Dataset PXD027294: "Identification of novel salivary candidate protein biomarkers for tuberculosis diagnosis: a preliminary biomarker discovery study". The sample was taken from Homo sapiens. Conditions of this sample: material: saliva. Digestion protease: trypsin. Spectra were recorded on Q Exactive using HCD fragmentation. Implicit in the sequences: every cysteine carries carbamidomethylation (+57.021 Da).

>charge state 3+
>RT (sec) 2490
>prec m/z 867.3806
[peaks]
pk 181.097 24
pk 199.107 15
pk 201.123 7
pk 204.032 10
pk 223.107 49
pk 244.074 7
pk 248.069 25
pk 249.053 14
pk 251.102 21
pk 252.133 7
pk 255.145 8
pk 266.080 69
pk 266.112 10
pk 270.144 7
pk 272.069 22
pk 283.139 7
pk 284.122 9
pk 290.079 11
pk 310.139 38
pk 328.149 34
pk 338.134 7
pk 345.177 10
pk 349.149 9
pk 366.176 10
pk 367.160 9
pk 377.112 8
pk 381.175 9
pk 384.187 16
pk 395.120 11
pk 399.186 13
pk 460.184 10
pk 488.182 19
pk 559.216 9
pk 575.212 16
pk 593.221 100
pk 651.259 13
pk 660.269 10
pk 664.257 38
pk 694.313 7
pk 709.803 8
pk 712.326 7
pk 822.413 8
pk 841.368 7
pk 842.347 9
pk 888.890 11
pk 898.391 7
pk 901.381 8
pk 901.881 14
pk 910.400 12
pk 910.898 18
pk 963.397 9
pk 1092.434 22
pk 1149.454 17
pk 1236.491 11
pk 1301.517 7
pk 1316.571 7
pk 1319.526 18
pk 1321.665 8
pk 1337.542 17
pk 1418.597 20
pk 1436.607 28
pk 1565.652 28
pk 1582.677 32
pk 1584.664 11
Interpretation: SYSCQVTHEGSTVEK(+43.01)TVAPTECS, 0.90
PTMs: carbamylation on K15 | Chemical formula: C105H166N30O43S2 | Precursor error: +1.3 ppm | Explained intensity: 72% | Bond coverage: 13 of 22 | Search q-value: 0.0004 | Precursor neutral mass: 2599.120 Da
Peak assignments: int(PT-H2O) (181.097), int(PT) (199.107), int(VT) (201.123), a2 (223.107), y2-H2O (248.069), b2 (251.102), int(APT-H2O) (252.133), y2 (266.080), int(APT) (270.144), int(EC-H2O) (272.069), int(EC) (290.079), a3 (310.139), int(PTE) (328.149), b3 (338.134), int(GSTV) (345.177), y3-H2O (377.112), y3 (395.120), int(APTE) (399.186), int(PTEC) (488.182), y5-H2O (575.212), y5 (593.221), b12-H2O++ (660.269), y6 (664.257), b13-H2O++ (709.803), b16-H2O++ (910.400), b16-H2O++ 13C (910.898), b8 (963.397), b9 (1092.434), b10 (1149.454), b11 (1236.491), b12-H2O (1319.526), b12 (1337.542), b13-H2O (1418.597), b13 (1436.607), b14 (1565.652)